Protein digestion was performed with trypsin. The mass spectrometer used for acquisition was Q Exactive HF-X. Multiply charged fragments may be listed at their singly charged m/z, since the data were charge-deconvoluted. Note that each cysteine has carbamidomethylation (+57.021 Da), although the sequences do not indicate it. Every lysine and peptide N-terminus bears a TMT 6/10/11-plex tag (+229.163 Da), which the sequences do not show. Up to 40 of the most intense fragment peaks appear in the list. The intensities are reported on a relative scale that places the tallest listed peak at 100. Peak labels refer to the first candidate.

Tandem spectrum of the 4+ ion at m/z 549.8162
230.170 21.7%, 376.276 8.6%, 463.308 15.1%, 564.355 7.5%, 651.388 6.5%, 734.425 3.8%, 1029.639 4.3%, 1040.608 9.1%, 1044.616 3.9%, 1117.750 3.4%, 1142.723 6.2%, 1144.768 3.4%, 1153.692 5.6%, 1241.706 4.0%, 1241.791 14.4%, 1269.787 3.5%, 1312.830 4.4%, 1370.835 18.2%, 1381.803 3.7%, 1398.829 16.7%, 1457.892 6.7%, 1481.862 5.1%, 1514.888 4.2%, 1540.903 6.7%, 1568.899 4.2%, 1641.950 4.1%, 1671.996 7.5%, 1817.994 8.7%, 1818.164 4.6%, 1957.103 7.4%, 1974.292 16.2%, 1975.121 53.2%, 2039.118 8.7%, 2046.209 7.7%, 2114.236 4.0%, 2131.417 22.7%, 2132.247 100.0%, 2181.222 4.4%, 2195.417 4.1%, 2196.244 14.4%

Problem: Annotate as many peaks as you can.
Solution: tag ion at 230.170, a8 at 1370.835, b8 at 1398.829, y2 at 463.308, a7 at 1241.791, p at 2196.244, b5-NH3 at 1040.608, y1 at 376.276, y3 at 564.355, y4 at 651.388, b6-NH3 at 1153.692, b9-CH4SO at 1481.862, b10-CH4SO at 1568.899, y5-CH4SO at 734.425, b8-NH3 at 1381.803, b7 at 1269.787

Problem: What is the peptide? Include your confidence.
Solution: GRPCKIVEM(+15.99)STSK
Probability correct: 99%
Could also be: none found

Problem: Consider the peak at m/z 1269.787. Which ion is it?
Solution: It is b7 at m/z 1269.787: the first 7 residues (GRPCKIV), charge 1+.